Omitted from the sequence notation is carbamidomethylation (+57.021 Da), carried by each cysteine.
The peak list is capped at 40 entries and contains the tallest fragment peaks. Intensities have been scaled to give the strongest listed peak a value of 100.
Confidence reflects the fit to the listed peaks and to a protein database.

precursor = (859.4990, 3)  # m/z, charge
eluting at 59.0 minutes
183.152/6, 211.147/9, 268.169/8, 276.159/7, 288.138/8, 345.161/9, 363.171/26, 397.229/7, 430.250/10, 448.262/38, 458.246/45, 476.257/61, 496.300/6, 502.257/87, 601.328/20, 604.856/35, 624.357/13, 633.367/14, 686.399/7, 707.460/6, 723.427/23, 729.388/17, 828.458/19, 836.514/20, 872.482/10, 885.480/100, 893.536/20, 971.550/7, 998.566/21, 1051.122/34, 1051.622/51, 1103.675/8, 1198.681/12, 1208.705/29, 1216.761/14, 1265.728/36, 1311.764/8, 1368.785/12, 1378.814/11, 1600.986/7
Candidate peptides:
#1 GTFGIPLWVQVLGPLIGVQ[+0.9840]VPKEK | more likely than not
#2 GTFGIPLWVQVLGPLIGVQVPKEK via the M+1 peak | less likely
The 1 Da shift has two readings: isotope or deamidation.
From protein: Glutathione S-transferase theta-2 (GSTT2, P0CG29)
Taxon: Homo sapiens
Identified fragments (top candidate): 476.26 -> b5 | 1051.62 -> y19(2+) isotope | 458.25 -> b5-H2O | 448.26 -> a5 | 1051.12 -> y19(2+) | 363.17 -> b4 | 723.43 -> int PLWVQV | 624.36 -> int PLWVQ | 1198.68 -> b11 | 1368.79 -> b13 | 872.48 -> b8 | 211.15 -> int IP | 345.16 -> b4-H2O | 1311.76 -> b12 | 268.17 -> int GIP | 288.14 -> b3-H2O | 686.40 -> b7 | 971.55 -> b9 | 276.16 -> y2 | 397.23 -> int PLW | 496.30 -> int PLWV | 183.15 -> int IP-CO

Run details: The biological material was derived from Homo sapiens. The sample was digested using trypsin. Tandem mass spectra were obtained by HCD.